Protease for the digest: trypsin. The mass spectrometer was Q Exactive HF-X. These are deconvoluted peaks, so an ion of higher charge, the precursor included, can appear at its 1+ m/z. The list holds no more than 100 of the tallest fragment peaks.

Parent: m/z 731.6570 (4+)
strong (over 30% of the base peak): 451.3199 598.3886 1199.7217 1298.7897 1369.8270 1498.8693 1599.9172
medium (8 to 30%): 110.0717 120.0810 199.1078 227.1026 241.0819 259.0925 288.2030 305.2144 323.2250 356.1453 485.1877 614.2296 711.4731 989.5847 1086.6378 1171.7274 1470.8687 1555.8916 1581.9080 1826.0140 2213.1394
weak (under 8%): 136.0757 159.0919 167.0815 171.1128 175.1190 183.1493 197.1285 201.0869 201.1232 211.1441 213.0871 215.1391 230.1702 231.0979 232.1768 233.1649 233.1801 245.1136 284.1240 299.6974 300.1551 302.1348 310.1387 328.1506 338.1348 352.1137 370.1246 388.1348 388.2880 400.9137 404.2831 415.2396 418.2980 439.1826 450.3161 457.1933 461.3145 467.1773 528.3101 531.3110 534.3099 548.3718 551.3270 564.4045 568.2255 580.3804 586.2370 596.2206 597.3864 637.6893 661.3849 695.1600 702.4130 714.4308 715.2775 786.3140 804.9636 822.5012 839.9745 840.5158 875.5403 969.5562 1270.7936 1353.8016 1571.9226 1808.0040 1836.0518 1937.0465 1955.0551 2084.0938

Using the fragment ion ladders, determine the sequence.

The neutral mass is 2922.599 Da for the 4+ precursor at m/z 731.6570.

y ions in order from the C-terminus, measured from water plus a proton (19.018):
y1 451.3199: +432.3021 = K(+304.21)
y2 598.3886: +147.0687 = F
y3 711.4731: +113.0845 = L/I
y4 840.5158: +129.0427 = E
y5 969.5562: +129.0404 = E
Mass difference, last y ion to MH+: 1954.05 = a gap, not read here

b-ion series, N-terminus onward, starting at 1.007 (a proton):
b1 461.3145: +460.3072 = R with the terminal +304.21
b ion 875.5403: +414.2258 = a gap, not read here
b ion 989.5847: +114.0444 = N
b ion 1086.6378: +97.0531 = P
b ion 1199.7217: +113.0839 = L/I
b ion 1298.7897: +99.0680 = V
b ion 1369.8270: +71.0373 = A
b ion 1498.8693: +129.0423 = E
b ion 1599.9172: +101.0479 = T
b ion 1826.0140: +226.0968 = possibly E + P (order not shown)
b ion 1955.0551: +129.0411 = E
b ion 2084.0938: +129.0387 = E
b ion 2213.1394: +129.0456 = E
Remainder from the last b ion to MH+ minus water: 692.46 = a gap, not read here

Sequence with mass gaps: [TMTpro]-R{414.2258}NPLVAET{226.0968}EEELFK[TMTpro]. Any L could be I.

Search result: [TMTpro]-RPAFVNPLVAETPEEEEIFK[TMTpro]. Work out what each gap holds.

414.2258 Da is PAFV, whose residues add up to 414.227.
226.0968 Da is PE, whose residues add up to 226.095.
Calculated mass 2922.599 Da; observed 2922.599 Da.

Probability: 99%
Fragment ions: 120.0810 = imm F; 171.1128 = internal VA; 183.1493 = internal PL-CO; 199.1078 = internal TP; 201.0869 = internal AE; 211.1441 = internal PL; 213.0871 = internal ET-H2O; 227.1026 = internal PE; 231.0979 = internal ET; 241.0819 = internal EE-H2O; 259.0925 = internal EE; 284.1240 = internal AET-H2O; 299.6974 = y2 2+; 300.1551 = internal VAE; 302.1348 = internal AET; 305.2144 = whole tag; 310.1387 = internal ETP-H2O; 328.1506 = internal ETP; 338.1348 = internal PEE-H2O; 356.1453 = internal PEE; 370.1246 = internal EEE-H2O; 388.1348 = internal EEE; 415.2396 = internal PAFV; 451.3199 = y1; 457.1933 = internal ETPE; 461.3145 = b1; 485.1877 = internal PEEE; 580.3804 = y2-H2O; 598.3886 = y2; 614.2296 = internal PEEEE; 711.4731 = y3; 822.5012 = y4-H2O; 840.5158 = y4; 875.5403 = b5; 969.5562 = y5; 989.5847 = b6; 1086.6378 = b7; 1171.7274 = a8; 1199.7217 = b8; 1270.7936 = a9; 1298.7897 = b9; 1369.8270 = b10; 1470.8687 = a11; 1498.8693 = b11; 1571.9226 = a12; 1581.9080 = b12-H2O; 1599.9172 = b12; 1808.0040 = b14-H2O; 1826.0140 = b14; 1937.0465 = b15-H2O; 1955.0551 = b15; 2084.0938 = b16; 2213.1394 = b17